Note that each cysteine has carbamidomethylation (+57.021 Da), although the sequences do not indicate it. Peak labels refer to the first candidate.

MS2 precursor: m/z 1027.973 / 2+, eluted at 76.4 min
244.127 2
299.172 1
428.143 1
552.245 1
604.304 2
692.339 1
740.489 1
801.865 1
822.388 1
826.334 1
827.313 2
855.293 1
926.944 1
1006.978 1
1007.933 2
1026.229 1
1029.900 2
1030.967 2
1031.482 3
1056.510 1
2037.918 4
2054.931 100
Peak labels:
* 926.944 = y16++
* 244.127 = y2-NH3
* 428.143 = b5-NH3
* 2054.931 = parent
Possible peptides:
1. SDGANMLHLDYFEGLMNK, low
Observed mass: 2053.931 Da

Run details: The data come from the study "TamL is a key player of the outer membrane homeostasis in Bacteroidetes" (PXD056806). Species sampled: Flavobacterium johnsoniae. The sample: medium: CYE medium. The sample was digested using trypsin. Acquired on timsTOF Pro.